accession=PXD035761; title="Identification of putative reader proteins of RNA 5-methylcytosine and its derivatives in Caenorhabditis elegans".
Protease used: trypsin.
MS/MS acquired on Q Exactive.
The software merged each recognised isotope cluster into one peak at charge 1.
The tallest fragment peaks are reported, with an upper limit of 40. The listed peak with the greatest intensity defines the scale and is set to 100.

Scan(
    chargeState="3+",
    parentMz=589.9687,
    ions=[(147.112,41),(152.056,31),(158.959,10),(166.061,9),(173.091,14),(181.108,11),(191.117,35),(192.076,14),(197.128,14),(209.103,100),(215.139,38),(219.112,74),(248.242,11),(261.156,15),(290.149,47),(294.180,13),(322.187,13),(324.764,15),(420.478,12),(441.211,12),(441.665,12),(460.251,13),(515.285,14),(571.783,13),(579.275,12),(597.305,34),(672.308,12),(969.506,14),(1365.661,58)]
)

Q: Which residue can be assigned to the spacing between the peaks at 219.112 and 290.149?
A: Delta = 71.037; match: alanine (A) (residue mass 71.037).

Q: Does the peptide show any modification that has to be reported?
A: None.

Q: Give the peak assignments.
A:
  147.112 y1
  261.156 y2
  460.251 y4
  597.305 y5
  1365.661 y11
  219.112 b2
  290.149 b3
  191.117 a2
  181.108 internal HA-CO
  209.103 internal HA
  322.187 internal ALH

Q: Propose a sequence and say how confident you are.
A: FAALHEFQNLHAQNK
Confidence: 99%

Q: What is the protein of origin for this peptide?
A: Glycogen [starch] synthase (gsy-1, Q9U2D9), residues 305 to 319.

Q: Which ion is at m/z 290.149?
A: Ion: b3. m/z: 290.149. Corresponds to the first 3 residues (FAA), charge 1+.

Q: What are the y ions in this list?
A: y1, y2, y4, y5 and y11.